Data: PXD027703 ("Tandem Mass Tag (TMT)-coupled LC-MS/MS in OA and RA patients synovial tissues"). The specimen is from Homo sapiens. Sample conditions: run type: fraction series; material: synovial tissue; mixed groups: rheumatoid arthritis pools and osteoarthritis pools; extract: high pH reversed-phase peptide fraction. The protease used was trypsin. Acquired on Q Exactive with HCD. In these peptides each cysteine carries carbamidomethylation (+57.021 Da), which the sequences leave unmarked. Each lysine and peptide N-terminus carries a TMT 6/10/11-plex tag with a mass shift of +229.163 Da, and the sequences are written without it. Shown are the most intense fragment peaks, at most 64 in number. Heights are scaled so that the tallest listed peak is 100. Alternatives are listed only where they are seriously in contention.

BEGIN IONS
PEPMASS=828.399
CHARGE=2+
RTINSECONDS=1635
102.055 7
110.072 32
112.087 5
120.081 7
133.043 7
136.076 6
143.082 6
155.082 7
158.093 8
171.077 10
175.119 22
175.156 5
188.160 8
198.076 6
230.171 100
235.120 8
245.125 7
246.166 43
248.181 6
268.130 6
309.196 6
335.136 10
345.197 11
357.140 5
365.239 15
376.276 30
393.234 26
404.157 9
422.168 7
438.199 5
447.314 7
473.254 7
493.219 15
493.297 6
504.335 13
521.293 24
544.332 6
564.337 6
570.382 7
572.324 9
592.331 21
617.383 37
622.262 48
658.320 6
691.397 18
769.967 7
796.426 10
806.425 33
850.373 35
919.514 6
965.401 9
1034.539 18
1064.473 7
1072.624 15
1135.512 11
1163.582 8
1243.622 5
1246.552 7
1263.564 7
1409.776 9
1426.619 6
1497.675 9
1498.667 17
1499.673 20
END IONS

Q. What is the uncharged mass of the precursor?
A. 1654.783 Da, obtained as 2 × (m/z − 1.00728).

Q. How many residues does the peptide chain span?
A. Residues: 12.

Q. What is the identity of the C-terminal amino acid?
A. Residue: arginine (R).

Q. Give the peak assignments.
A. 175.12 (y1 +R), 493.22 (y4 +CAS), 622.26 (y5 +E), 850.37 (y7 +LD), 965.40 (y8 +D), 1064.47 (y9 +V), 1135.51 (y10 +A), 1263.56 (y11 +Q), 393.23 (b1 +Y), 521.29 (b2 +Q), 592.33 (b3 +A), 691.40 (b4 +V), 806.43 (b5 +D), 919.51 (b6 +L), 1034.54 (b7 +D), 1163.58 (b8 +E), 158.09 (y1-NH3), 245.13 (y2-NH3), 365.24 (a1), 493.30 (a2), 564.34 (a3), 102.06 (immonium E), 112.09 (immonium R-NH3), 133.04 (immonium C(cam)), 136.08 (immonium Y), 230.17 (cleaved tag)

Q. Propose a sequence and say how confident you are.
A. YQAVDLDECASR
Confidence: confident
Also possible: none close

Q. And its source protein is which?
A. Complement C1r subcomponent (C1R, P00736), residues 138 to 149.